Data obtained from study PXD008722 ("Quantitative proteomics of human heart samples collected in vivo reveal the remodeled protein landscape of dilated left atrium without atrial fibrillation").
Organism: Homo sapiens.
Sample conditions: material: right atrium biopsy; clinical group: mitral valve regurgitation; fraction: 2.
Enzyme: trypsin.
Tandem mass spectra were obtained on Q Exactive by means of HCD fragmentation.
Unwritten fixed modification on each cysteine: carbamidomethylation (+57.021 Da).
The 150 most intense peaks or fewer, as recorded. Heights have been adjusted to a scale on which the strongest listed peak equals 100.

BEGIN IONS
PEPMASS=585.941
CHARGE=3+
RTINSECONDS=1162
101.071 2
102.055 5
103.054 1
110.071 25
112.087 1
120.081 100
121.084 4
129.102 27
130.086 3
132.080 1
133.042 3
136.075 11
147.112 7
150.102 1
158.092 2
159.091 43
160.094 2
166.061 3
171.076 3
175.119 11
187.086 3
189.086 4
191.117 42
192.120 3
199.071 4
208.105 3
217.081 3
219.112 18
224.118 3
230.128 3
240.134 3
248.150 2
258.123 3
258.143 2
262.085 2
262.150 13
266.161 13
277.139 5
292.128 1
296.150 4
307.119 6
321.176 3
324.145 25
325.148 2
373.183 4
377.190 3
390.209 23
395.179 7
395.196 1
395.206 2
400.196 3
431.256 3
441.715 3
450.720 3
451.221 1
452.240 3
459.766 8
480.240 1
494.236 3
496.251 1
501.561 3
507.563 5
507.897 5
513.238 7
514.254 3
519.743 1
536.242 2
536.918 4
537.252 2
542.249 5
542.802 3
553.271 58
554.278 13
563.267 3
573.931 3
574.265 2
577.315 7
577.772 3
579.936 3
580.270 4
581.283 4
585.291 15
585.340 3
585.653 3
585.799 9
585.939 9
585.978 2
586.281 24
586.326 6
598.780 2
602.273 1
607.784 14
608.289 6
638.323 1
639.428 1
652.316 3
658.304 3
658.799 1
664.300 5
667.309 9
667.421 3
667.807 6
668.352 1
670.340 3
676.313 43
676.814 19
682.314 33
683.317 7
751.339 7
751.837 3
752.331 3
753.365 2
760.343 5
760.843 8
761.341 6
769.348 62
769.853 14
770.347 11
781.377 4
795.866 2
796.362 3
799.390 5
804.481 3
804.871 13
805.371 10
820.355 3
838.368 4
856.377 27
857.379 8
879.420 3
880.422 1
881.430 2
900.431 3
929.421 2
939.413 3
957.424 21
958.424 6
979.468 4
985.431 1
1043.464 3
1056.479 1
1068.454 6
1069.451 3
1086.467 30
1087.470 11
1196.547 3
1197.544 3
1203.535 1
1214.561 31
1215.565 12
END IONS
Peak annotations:
101.071	immonium Q
102.055	immonium E
110.071	immonium H
112.087	immonium R-NH3
120.081	immonium F
121.084	immonium F iso1
136.075	immonium Y
158.092	y1-NH3
159.091	immonium W
160.094	immonium W iso1
171.076	int. TS-H2O
175.119	y1
189.086	int. TS
191.117	a2
192.120	a2 iso1
199.071	int. SE-H2O
217.081	int. SE
219.112	b2
230.128	int. AW-CO
240.134	int. KE-H2O
258.123	int. AW
258.143	int. KE
262.150	y2
266.161	int. HK
277.139	y4 2+
292.128	int. YQ
296.150	int. WH-CO
324.145	int. WH
325.148	int. WH iso1
373.183	y3-NH3
390.209	y3
395.179	int. AWH
400.196	b6 2+
441.715	b7-H2O 2+
450.720	b7 2+
451.221	b7 2+ iso1
452.240	int. WHK
494.236	b8 2+
496.251	int. HKET
513.238	y12 3+
514.254	a4
536.242	y4-NH3
536.918	y13 3+
537.252	y13 3+ iso1
542.249	b4
553.271	y4
554.278	y4 iso1
579.936	p-H2O 3+
580.270	p-H2O 3+ iso1
581.283	int. WHKE
585.939	p 3+
598.780	y10-H2O 2+
602.273	b10 2+
607.784	y10 2+
608.289	y10 2+ iso1
664.300	y5-H2O
667.309	y11-H2O 2+
667.807	y11-H2O 2+ iso1
670.340	b5
676.313	y11 2+
676.814	y11 2+ iso1
682.314	y5
683.317	y5 iso1
751.339	y6-H2O
760.343	y12-H2O 2+
760.843	y12-NH3 2+
761.341	y12-NH3 2+ iso1
769.348	y6
770.347	y6 iso1
781.377	b6-H2O
795.866	y13-H2O 2+
796.362	y13-NH3 2+
799.390	b6
804.871	y13 2+
805.371	y13 2+ iso1
838.368	y7-H2O
856.377	y7
857.379	y7 iso1
900.431	b7
939.413	y8-H2O
957.424	y8
958.424	y8 iso1
1056.479	b9-H2O
1068.454	y9-H2O
1069.451	y9-H2O iso1
1086.467	y9
1087.470	y9 iso1
1196.547	y10-H2O
1197.544	y10-H2O iso1
1203.535	b10
1214.561	y10
1215.565	y10 iso1
Shortlist:
- FAWHKETSSEYQSR, probability 99%
Modified residues: none; Explained intensity: 80%; Bonds covered: 13 of 13; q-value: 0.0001; Source protein: Histamine N-methyltransferase (HNMT, P50135); Position in protein: 113-126; Protein's organism: Homo sapiens; Observed mass: 1754.801 Da; Residues whose order the peaks leave open: none